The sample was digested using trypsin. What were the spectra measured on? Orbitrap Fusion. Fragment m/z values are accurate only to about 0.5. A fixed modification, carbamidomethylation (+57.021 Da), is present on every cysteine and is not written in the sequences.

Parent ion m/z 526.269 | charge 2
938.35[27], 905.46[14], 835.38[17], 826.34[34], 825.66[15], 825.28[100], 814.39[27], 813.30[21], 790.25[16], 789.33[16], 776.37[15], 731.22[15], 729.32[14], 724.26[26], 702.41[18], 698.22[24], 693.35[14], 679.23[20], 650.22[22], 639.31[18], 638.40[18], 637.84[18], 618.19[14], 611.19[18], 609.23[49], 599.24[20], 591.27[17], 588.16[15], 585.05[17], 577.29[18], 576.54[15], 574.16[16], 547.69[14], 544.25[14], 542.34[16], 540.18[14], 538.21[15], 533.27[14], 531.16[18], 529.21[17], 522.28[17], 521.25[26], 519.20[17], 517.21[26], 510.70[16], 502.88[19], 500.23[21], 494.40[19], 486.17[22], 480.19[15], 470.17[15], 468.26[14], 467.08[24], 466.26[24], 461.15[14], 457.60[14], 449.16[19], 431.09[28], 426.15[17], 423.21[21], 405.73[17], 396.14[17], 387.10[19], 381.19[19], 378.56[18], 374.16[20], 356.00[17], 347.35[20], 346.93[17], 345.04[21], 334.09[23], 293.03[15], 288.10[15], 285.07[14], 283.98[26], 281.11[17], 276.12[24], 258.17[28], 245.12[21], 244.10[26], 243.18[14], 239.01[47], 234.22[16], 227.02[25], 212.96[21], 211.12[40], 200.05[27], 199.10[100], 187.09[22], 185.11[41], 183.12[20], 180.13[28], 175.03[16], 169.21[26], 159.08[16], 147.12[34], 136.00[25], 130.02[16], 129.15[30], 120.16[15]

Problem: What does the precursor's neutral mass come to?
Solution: By the relation M = (m/z − 1.00728) × 2, M is 1050.523 Da.

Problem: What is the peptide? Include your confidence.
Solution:
#1 ILTDEGFEK: 0.99

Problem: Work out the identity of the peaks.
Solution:
- y(1)-H2O, 129.15
- y(1), 147.12
- a(2), 199.10
- y(2), 276.12
- y(3), 423.21
- y(4), 480.19
- p-H2O 2+, 517.21
- y(5)-H2O, 591.27
- y(5), 609.23
- y(6), 724.26
- b(7), 776.37
- y(7), 825.28
- b(8), 905.46
- y(8), 938.35

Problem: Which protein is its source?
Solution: NB-ARC domain-containing protein (Tery_2808, Q110U0), residues 12 to 20.

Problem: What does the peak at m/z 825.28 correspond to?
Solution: The peak at m/z 825.28 is assigned to y(7), which represents the last 7 residues (TDEGFEK), charge 1+.

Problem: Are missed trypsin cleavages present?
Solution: There are none.

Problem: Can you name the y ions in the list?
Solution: y1, y2, y3, y4, y5, y6, y7 and y8.